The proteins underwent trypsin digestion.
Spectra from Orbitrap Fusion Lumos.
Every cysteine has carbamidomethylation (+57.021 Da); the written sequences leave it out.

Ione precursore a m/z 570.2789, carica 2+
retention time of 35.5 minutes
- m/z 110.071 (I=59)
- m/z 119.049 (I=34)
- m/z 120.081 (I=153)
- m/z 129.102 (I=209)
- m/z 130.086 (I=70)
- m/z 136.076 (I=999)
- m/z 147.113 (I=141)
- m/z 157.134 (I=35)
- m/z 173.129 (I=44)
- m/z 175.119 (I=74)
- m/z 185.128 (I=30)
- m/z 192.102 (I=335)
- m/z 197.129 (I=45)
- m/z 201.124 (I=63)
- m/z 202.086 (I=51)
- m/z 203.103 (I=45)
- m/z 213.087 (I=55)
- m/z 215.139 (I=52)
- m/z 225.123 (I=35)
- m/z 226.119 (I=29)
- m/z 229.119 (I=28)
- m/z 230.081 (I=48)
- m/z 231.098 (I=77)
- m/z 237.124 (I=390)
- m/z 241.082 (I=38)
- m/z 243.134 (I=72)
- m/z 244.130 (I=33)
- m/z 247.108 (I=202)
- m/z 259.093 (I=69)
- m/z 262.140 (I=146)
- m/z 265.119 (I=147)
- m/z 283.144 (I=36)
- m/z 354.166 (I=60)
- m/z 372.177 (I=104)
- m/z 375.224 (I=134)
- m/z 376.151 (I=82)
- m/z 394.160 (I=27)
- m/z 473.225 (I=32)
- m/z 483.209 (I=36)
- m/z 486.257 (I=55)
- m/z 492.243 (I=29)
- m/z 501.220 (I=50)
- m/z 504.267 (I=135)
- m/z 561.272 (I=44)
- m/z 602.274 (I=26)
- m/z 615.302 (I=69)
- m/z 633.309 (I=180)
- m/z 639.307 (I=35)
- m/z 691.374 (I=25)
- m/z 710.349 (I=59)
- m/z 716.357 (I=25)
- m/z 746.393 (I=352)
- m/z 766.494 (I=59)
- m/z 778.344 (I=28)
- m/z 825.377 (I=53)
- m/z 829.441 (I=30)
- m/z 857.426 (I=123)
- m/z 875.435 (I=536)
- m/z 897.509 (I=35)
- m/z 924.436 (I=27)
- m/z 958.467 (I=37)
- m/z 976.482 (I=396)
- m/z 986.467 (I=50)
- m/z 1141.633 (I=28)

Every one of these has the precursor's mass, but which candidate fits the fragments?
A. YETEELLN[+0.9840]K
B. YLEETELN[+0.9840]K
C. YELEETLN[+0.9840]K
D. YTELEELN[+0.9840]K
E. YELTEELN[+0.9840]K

Final answer: D, YTELEELN[+0.9840]K.

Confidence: very strong
Labelled peaks: 129.102 = y1-H2O+, 130.086 = y1-NH3+, 136.076 = Imm-Y, 147.113 = y1+, 201.124 = internal LN[+0.9840]-CO, 203.103 = internal TE-CO, 213.087 = internal TE-H2O, 215.139 = internal EL-CO, 225.123 = internal EL-H2O, 229.119 = internal LN[+0.9840], 231.098 = internal TE, 237.124 = a2+, 241.082 = internal EE-H2O, 243.134 = internal EL, 244.130 = y2-H2O+, 247.108 = b2-H2O+, 259.093 = internal EE, 262.140 = y2+, 265.119 = b2+, 354.166 = internal ELE-H2O, 372.177 = internal ELE, 375.224 = y3+, 376.151 = b3-H2O+, 394.160 = b3+, 473.225 = internal TELE, 486.257 = y4-H2O+, 501.220 = internal ELEE, 504.267 = y4+, 561.272 = precursor-H2O++, 615.302 = y5-H2O+, 633.309 = y5+, 746.393 = y6+, 857.426 = y7-H2O+, 875.435 = y7+, 958.467 = y8-H2O+, 976.482 = y8+